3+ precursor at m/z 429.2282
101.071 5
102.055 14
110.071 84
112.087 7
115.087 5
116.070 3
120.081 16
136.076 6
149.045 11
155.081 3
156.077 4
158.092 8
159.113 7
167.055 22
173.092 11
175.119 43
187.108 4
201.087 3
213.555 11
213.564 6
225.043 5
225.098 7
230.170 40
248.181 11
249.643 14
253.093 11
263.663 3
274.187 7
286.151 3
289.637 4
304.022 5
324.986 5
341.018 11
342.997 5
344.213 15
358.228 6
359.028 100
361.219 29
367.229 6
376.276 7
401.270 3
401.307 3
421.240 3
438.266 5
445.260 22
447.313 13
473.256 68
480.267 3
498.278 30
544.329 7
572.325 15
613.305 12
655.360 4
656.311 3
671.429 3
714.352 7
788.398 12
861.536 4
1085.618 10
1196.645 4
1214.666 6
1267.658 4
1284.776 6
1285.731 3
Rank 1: [TMT6plex]-GGEVTDHSVR - 0.99
Mods: a TMT 6/10/11-plex tag on the N-terminus
Chemical formula: C50[13C]4H89N16[15N]O19
Monoisotopic mass: 1284.6625 Da
Precursor mass error: +0.2 ppm
Matched intensity: 58%
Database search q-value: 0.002
Species: Homo sapiens
Neutral mass: 1284.663 Da
Annotation: 102.055 is Imm-E | 110.071 is Imm-H | 112.087 is Imm-R-NH3 | 158.092 is y1-NH3 | 159.113 is int(SV-CO) | 175.119 is y1 | 187.108 is int(SV) | 225.098 is int(HS) | 230.170 is cleaved tag | 249.643 is y4 2+ | 253.093 is int(DH) | 274.187 is y2 | 344.213 is b2 | 361.219 is y3 | 445.260 is a3 | 473.256 is b3 | 480.267 is y4-H2O | 498.278 is y4 | 544.329 is a4 | 572.325 is b4 | 613.305 is y5 | 655.360 is b5-H2O | 714.352 is y6 | 788.398 is b6

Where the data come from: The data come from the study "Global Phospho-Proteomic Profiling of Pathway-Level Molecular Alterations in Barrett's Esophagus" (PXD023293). Material from Homo sapiens was analysed. Experimental condition: material: esophageal biopsy; multiplexed: Barrett's esophagus, paired adjacent normal and non-Barrett's control biopsies. Cleaved with trypsin. Instrument: Q Exactive HF-X. Fragment peaks have been charge-reduced to 1+ wherever their charge could be determined.